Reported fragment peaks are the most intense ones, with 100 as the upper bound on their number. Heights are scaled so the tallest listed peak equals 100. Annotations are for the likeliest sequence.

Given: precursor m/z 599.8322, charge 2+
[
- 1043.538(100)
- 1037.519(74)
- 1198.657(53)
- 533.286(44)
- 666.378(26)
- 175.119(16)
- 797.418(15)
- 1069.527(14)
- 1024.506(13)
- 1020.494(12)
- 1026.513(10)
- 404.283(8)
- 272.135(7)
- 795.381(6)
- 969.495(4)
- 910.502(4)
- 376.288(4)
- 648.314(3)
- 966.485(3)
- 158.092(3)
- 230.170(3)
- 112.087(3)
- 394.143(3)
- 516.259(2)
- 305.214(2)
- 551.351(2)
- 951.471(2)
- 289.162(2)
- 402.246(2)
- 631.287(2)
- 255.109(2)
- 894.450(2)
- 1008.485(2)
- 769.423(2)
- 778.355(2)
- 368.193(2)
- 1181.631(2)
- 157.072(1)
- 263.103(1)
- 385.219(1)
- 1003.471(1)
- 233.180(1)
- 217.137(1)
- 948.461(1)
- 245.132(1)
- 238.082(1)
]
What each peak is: y1 (175.119) | y2 (289.162) | y3 (402.246) | y4 (533.286) | y5 (648.314) | y6 (795.381) | b1 (404.283) | b2 (551.351) | b3 (666.378) | b4 (797.418) | b5 (910.502) | y1-NH3 (158.092) | y2-NH3 (272.135) | y3-NH3 (385.219) | y4-NH3 (516.259) | y5-NH3 (631.287) | y6-NH3 (778.355) | a1 (376.288) | a4 (769.423) | p (1198.657) | FDM internal (394.143) | imm(R-NH3) (112.087) | intact tag (305.214)
Proposed sequence: (tmtpro)-VFDMLNR, probability 99%
Theoretical neutral mass: 1197.6501 Da; Precursor error: -0.2 ppm; Matched intensity: 46%; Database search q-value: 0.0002; Observed mass: 1197.650 Da; Residues whose order the peaks leave open: none

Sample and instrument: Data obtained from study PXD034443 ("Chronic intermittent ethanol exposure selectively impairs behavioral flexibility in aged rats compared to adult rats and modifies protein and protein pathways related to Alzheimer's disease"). Source species: Rattus norvegicus. The digest was prepared with trypsin. Measured on Q Exactive HF.